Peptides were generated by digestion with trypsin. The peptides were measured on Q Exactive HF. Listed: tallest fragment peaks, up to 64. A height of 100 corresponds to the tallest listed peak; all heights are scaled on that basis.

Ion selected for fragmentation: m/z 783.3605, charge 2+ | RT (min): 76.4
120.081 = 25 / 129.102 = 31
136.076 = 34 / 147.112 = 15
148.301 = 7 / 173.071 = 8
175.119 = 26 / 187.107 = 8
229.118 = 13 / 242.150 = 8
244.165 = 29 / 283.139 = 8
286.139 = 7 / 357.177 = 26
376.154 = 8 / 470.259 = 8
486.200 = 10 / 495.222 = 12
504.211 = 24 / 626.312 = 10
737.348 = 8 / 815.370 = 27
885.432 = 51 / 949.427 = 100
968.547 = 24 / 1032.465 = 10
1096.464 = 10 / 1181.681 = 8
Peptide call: GAIDLM[+15.9949]PDELSGGM[+15.9949]K - confident, 99%
PTMs: oxidation on M6 and oxidation on M14
Formula: C64H108N16O25S2
Intensity explained: 51%
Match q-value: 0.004
Interpreted peaks: y9 at 949.427 | y9-CH4SO at 885.432 | y1-H2O at 129.102 | b4 at 357.177 | y1 at 147.112 | y5 at 495.222 | y10 at 1096.464 | y10-CH4SO at 1032.465 | y7 at 737.348 | b3 at 242.150 | b5 at 470.259 | DLM[+15.9949] internal at 376.154